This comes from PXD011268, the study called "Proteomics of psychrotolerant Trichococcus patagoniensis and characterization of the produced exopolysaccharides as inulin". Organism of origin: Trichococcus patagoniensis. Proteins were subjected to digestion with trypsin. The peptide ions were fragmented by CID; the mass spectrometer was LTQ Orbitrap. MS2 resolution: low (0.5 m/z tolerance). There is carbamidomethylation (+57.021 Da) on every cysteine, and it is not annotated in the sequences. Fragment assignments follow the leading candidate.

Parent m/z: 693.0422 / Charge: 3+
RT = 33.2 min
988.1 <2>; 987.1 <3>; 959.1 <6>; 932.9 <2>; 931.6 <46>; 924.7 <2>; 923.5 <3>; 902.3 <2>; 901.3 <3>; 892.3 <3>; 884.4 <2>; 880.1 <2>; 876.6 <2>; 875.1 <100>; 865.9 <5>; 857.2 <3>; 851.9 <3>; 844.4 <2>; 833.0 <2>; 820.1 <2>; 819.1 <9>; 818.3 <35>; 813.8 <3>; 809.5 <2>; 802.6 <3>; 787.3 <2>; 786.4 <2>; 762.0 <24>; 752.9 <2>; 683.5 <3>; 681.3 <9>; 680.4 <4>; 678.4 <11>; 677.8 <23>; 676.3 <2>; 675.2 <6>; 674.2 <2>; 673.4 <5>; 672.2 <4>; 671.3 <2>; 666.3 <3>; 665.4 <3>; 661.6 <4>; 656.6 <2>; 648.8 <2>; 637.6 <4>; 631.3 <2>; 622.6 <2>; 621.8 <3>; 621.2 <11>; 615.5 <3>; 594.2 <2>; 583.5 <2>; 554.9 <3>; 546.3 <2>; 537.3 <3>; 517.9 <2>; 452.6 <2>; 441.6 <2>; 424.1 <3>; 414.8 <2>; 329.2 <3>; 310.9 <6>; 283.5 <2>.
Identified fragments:
mz,ion
875.1,y16 2+
931.6,y17 2+
818.3,y15 2+
762.0,y14 2+
329.2,b3
Top hit: NTILIM(+15.99)TSNLGATALRDEK (firm)
Modified residues: oxidation on M6
Matched intensity: 49%
Cleavages seen: 4 of 18
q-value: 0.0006
From protein: ATP-dependent Clp protease ATP-binding subunit ClpC (C8U37_12244, A0A2T5IC84)
Location: 658-676
Taxon: Trichococcus patagoniensis
Measured neutral mass: 2076.105 Da